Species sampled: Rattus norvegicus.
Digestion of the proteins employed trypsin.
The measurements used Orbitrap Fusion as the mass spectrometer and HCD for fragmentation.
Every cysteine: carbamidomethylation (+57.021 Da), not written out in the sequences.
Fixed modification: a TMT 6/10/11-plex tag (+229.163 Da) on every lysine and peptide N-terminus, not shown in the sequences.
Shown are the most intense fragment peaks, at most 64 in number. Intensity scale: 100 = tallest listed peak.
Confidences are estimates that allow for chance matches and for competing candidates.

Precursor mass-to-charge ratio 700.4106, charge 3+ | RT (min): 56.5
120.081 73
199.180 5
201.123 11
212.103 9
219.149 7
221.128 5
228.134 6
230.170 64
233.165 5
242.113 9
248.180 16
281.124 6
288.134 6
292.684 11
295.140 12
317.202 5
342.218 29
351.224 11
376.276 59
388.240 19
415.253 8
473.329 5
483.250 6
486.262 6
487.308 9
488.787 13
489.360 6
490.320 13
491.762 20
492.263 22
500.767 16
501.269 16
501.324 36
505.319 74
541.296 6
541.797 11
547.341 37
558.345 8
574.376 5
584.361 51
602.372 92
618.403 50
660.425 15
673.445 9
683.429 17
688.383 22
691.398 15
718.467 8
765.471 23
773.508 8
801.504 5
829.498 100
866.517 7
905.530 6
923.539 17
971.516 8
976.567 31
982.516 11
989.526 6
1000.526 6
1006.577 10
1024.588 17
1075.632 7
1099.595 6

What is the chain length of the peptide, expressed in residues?
A total of 15 residues.

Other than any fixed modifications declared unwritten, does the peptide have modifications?
Nope.

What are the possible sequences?
SALTVQFVTGTFIEK (very high)

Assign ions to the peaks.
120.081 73 imm. F
199.180 5 none
201.123 11 int(TV)
212.103 9 none
219.149 7 none
221.128 5 none
228.134 6 int(VQ)
230.170 64 cleaved tag
233.165 5 none
242.113 9 none
248.180 16 none
281.124 6 none
288.134 6 none
292.684 11 none
295.140 12 none
317.202 5 b1
342.218 29 none
351.224 11 none
376.276 59 y1
388.240 19 b2
415.253 8 none
473.329 5 a3
483.250 6 none
486.262 6 none
487.308 9 y2-H2O
488.787 13 none
489.360 6 none
490.320 13 none
491.762 20 none
492.263 22 none
500.767 16 none
501.269 16 none
501.324 36 b3
505.319 74 y2
541.296 6 none
541.797 11 none
547.341 37 none
558.345 8 none
574.376 5 a4
584.361 51 b4-H2O
602.372 92 b4
618.403 50 y3
660.425 15 none
673.445 9 none
683.429 17 b5-H2O
688.383 22 none
691.398 15 none
718.467 8 none
765.471 23 y4
773.508 8 none
801.504 5 a6
829.498 100 b6
866.517 7 y5
905.530 6 y6-H2O
923.539 17 y6
971.516 8 none
976.567 31 b7
982.516 11 none
989.526 6 none
1000.526 6 none
1006.577 10 y7-H2O
1024.588 17 y7
1075.632 7 b8
1099.595 6 none

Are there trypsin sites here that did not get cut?
The peptide contains none.

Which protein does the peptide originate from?
Ras-related protein Rap-2 (Rap2a, A0ABK0M907), residues 17 to 31; the same sequence is also encoded elsewhere (other genes: 1).

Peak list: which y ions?
y1, y2, y3, y4, y5, y6 and y7.